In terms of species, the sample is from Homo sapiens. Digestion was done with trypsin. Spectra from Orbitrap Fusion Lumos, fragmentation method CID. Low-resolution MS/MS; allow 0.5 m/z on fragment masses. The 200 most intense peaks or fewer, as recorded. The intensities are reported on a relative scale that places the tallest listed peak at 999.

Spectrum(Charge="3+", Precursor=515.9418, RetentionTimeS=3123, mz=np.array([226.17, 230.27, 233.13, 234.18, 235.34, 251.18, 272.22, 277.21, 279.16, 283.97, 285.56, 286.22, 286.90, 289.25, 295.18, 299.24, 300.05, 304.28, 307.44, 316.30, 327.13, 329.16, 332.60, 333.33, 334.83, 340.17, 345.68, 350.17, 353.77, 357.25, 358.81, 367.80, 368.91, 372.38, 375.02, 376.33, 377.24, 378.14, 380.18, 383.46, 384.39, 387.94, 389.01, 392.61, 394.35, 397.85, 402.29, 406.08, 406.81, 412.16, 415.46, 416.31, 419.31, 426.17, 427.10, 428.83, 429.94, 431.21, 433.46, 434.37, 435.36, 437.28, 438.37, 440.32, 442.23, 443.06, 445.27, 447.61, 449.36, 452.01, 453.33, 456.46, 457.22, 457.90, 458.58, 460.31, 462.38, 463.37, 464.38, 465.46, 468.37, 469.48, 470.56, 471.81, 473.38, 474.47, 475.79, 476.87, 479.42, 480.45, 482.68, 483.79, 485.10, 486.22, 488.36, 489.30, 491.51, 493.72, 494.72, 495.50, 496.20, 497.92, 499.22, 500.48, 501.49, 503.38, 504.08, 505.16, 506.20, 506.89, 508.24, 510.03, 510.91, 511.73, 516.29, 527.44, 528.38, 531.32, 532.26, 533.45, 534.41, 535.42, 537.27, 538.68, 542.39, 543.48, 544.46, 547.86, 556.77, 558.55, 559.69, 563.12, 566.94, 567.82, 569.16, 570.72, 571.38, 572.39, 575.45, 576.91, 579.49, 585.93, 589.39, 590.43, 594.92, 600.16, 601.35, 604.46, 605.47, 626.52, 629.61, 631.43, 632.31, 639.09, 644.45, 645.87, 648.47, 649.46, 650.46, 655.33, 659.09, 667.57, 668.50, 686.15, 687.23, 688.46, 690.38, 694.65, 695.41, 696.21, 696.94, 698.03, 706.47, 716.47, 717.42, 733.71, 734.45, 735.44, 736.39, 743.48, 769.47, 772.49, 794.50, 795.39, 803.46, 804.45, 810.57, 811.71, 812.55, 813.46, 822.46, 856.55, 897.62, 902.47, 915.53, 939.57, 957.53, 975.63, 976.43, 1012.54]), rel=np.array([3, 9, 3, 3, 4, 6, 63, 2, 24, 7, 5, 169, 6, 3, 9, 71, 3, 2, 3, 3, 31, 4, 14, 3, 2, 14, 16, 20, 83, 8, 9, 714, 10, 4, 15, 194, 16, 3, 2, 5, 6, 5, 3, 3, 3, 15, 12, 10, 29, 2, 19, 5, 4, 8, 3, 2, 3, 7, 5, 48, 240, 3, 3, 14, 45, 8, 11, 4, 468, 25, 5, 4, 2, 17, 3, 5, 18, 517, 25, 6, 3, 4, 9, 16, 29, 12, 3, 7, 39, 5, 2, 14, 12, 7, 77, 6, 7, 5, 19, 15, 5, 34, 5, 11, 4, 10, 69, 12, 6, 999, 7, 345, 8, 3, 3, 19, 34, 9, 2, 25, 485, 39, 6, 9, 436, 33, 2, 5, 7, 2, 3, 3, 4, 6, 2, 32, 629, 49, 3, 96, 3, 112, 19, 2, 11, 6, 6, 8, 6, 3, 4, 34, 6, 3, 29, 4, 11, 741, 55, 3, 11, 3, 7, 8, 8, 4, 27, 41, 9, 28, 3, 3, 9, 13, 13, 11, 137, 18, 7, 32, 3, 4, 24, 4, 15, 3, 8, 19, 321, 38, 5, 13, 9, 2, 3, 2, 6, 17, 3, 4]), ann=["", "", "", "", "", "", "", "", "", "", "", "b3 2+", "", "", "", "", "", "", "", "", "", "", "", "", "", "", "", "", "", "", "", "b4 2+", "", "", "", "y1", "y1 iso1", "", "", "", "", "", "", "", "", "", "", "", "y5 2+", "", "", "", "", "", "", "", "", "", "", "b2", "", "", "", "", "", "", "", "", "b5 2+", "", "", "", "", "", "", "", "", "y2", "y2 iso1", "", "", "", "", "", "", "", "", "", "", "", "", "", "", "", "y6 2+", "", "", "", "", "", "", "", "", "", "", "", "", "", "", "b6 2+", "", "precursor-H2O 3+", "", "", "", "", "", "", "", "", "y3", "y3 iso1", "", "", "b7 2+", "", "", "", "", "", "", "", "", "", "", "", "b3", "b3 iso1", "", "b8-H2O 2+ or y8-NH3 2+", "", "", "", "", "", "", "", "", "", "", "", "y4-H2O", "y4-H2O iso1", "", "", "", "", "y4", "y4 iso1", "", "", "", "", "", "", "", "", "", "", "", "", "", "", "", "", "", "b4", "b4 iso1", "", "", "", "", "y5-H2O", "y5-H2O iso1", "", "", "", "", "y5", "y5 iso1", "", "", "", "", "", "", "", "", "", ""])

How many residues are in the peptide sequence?
9 residues long.

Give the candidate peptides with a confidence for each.
[+229.1629]-FGHYYDASK[+229.1629], 0.99

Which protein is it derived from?
Elongator complex protein 4 (ELP4, Q96EB1), residues 180 to 188.

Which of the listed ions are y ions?
y1, y2, y3, y4, y5 and y6.

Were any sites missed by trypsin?
No missed cleavages.

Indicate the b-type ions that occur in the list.
b2, b3, b4, b5, b6 and b7.